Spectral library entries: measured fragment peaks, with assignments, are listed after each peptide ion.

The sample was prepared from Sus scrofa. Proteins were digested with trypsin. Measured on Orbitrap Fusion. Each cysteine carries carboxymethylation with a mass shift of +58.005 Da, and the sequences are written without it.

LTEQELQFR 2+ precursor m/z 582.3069
129.066	2	?
129.102	5	?
130.086	3	?
142.123	5	?
143.117	2	?
147.113	5	?
152.107	3	?
169.133	4	?
173.496	9	?
175.119	6	y1
187.144	100	a2
197.129	13	b2-H2O
203.103	3	internal TE-CO
215.139	35	b2
231.098	4	internal TE
240.098	6	internal EQ-H2O
243.134	2	internal EL
244.093	2	?
246.181	5	?
258.109	4	internal EQ
322.188	13	y2
326.172	7	b3-H2O
344.183	3	b3
355.125	3	?
359.158	2	internal TEQ
361.208	2	?
369.141	6	?
371.194	2	internal QEL
375.226	2	?
401.715	3	y6-H2O^2+
410.720	2	y6^2+
450.247	15	y3
462.257	8	?
466.730	2	y7-NH3^2+
482.226	2	?
517.256	3	y8-NH3^2+
525.766	3	y8^2+
531.281	2	?
556.249	2	?
563.330	18	y4
564.327	5	?
573.300	4	prec-H2O^2+
575.341	4	?
601.285	2	b5
647.343	2	?
686.379	2	?
692.374	24	y5
703.399	3	?
704.402	4	?
724.381	3	?
802.397	2	?
803.405	5	y6-NH3
818.426	8	?
819.430	19	?
820.431	36	y6
930.461	6	?
931.461	8	y7-H2O
947.467	14	?
948.471	51	?
949.473	63	y7
1032.512	2	y8-H2O
1050.522	11	y8
1060.513	3	?
1061.534	3	?
Confidence: 0.99

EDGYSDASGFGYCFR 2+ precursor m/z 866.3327
169.133	2	?
171.076	2	?
173.483	100	?
175.119	3	y1
193.097	4	?
199.071	1	?
227.066	6	b2-H2O
245.077	2	b2
256.093	2	?
284.088	2	b3-H2O
302.098	6	b3
308.125	2	internal GYS
322.188	2	y2
336.120	1	internal DGY
339.204	1	?
375.708	2	?
376.215	1	?
401.146	6	?
419.157	9	?
423.155	1	internal DGYS
437.167	5	a4
447.151	5	b4-H2O
452.737	5	?
460.753	3	?
465.162	1	b4
483.202	5	y3
497.283	3	?
516.172	2	?
532.242	2	?
534.184	4	b5-H2O
554.305	7	?
571.302	1	?
631.203	2	?
646.266	3	y4
649.212	2	b6-H2O
653.376	2	?
690.856	2	?
703.287	17	y5
750.424	2	?
807.274	1	b8-H2O
807.427	2	?
831.365	1	?
850.358	7	y6
904.464	11	?
907.378	22	y7
920.492	4	?
977.391	1	y8-NH3
994.410	30	y8
1043.460	1	?
1064.488	2	?
1065.449	18	y9
1089.523	2	?
1090.547	1	?
1114.508	1	?
1115.500	2	?
1162.491	1	?
1163.466	2	?
1180.472	14	y10
1249.496	2	y11-H2O
1250.501	2	y11-H2O 13C
1267.506	26	y11
1430.565	2	y12
1487.598	2	y13
1488.589	3	y13 13C
Confidence: 0.99

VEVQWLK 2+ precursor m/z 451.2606
102.055	14	immonium E
110.071	6	?
120.081	56	?
129.066	4	?
129.102	24	y1-H2O
130.086	13	y1-NH3
136.075	11	?
144.102	6	?
147.113	25	y1
159.092	8	immonium W
173.459	12	?
173.468	31	?
175.071	5	?
175.119	15	?
176.107	10	?
183.113	13	?
183.148	6	?
185.165	6	?
197.128	6	?
201.123	100	a2
203.066	9	?
211.107	5	b2-H2O
215.138	6	?
221.128	10	?
228.134	21	internal VQ
229.118	66	b2
231.112	10	?
244.165	8	?
258.144	6	?
260.198	9	y2
276.154	6	?
285.134	5	?
293.190	28	?
298.140	4	?
300.171	6	internal WL
315.145	5	internal QW
322.188	6	?
339.167	11	internal EVQ-H2O
357.177	11	internal EVQ
360.199	6	?
366.206	6	?
372.185	7	?
375.235	12	?
407.180	7	?
414.213	25	internal VQW
446.276	38	y3
473.237	6	?
474.282	5	?
488.319	7	?
527.294	7	internal VQWL
537.312	4	?
543.253	9	internal EVQW
547.343	5	?
556.325	9	y4-H2O
557.310	15	y4-NH3
574.333	23	y4
585.371	76	?
596.251	6	?
652.338	10	?
673.402	96	y5
731.405	6	?
753.385	14	?
784.435	8	y6-H2O
802.443	43	y6
Confidence: 0.99